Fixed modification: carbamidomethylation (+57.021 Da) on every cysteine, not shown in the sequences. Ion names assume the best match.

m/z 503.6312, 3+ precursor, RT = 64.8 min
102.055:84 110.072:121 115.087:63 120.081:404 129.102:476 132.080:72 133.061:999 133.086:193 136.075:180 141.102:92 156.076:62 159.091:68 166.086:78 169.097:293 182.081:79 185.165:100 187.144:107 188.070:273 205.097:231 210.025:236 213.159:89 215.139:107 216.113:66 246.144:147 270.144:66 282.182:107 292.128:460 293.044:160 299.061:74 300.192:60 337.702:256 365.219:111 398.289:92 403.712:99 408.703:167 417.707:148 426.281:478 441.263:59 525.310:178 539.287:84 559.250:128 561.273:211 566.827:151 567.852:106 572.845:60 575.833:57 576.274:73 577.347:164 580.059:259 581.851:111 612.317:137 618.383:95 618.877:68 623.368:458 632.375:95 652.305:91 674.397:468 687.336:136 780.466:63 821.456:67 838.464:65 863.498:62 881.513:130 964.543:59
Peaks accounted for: 102.055 is imm E, 120.081 is b2-NH3²⁺, 133.061 is y1, 246.144 is y2, 270.144 is TPA internal, 282.182 is PAL internal, 398.289 is a4, 426.281 is b4, 441.263 is b8²⁺, 525.310 is b10²⁺, 572.845 is b11-H2O²⁺, 581.851 is b11²⁺, 623.368 is b12-H2O²⁺, 632.375 is b12²⁺, 780.466 is b7, 881.513 is b8
Peptide candidates:
1) RVGIPKETPALTIN - high
Molecular formula: C67H117N19O20; Calculated monoisotopic mass: 1507.8722 Da; Share of listed intensity explained: 34%; Cleavages seen: 7 of 13; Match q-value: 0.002; Specificity: one end was not made by the enzyme; Order taken from the database: R1-I4, P5-E7, P9-A10

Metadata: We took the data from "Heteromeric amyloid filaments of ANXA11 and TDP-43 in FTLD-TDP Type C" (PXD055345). Taxon: Homo sapiens. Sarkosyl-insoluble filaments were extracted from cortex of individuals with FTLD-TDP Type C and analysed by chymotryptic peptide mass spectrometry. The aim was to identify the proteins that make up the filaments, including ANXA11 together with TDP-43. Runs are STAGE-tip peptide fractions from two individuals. Sample details: material: prefrontal cortex, sarkosyl-insoluble filament extract; clinical group: FTLD-TDP type C; extract: sarkosyl-insoluble, chymotrypsin digest; fraction: 4. Enzyme used for proteolysis: chymotrypsin. Spectra were acquired by HCD fragmentation; the instrument was Q Exactive Plus.